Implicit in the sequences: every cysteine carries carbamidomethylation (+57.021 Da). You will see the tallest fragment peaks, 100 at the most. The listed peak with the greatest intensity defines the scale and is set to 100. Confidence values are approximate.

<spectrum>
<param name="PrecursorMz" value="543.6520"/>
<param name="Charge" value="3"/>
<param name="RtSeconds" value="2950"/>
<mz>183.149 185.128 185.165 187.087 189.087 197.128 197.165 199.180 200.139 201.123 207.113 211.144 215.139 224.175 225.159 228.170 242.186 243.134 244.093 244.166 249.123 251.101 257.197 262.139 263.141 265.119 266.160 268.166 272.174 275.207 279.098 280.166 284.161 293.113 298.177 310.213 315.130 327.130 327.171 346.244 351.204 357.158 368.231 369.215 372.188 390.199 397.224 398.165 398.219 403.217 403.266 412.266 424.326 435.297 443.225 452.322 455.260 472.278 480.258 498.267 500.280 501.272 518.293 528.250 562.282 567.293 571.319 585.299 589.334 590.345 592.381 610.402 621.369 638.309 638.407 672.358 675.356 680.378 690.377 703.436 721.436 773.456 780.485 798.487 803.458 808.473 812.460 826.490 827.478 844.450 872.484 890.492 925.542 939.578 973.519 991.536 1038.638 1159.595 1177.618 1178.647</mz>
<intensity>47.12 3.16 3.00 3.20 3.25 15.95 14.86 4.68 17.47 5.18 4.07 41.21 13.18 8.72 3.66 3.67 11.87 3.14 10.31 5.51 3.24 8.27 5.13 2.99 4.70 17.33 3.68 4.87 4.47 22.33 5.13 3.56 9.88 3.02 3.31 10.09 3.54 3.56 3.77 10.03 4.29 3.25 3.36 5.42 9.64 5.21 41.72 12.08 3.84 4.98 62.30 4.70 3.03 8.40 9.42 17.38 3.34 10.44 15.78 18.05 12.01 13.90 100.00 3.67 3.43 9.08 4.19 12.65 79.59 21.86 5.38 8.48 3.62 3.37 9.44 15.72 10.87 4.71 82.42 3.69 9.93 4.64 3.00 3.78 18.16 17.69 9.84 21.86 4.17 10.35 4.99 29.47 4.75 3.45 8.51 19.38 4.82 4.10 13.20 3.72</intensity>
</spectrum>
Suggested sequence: KLPLWTSLTAN[Deamidated]GAKK, 0.99
Mods: deamidation on N11
Theoretical neutral mass: 1627.9297 Da
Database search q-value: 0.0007
Fragment ions: {"y2": 275.207, "y3": 346.244, "y4": 403.266, "y5": 518.293, "y6": 589.334, "y7": 690.377, "y8": 803.458, "y9": 890.492, "y10": 991.536, "y11": 1177.618, "b2": 242.186, "b4": 452.322, "b5": 638.407, "y2-H2O": 257.197, "y9-H2O": 872.484, "b2-H2O": 224.175, "b2-NH3": 225.159, "b4-NH3": 435.297, "b5-NH3": 621.369, "b6-H2O": 721.436, "b7-H2O": 808.473, "a4": 424.326, "a5": 610.402, "internal LP-CO": 183.149, "internal TS": 189.087, "internal LT-H2O": 197.128, "internal AK": 200.139, "internal SL": 201.123, "internal LP": 211.144, "internal LT": 215.139, "internal AN[Deamidated]G": 244.093, "internal AN[Deamidated]GA": 315.130, "internal N[Deamidated]GAK": 372.188, "internal PLW": 397.224, "internal TSLT": 403.217, "internal PLWT": 498.267, "internal PLWTS": 585.299}

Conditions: The sample analysed here came from Leishmania mexicana MHOM/GT/2001/U1103. The sample: strain: MHOM/GT/2001/U1103 Cas9 T7; material: flagellar skeletons (axonemes) of promastigotes; genotype: parental (Cas9 T7); extract: detergent- and salt-insoluble flagellar skeleton fraction. Protein cleavage by trypsin. Instrument = Q Exactive; fragmentation = HCD.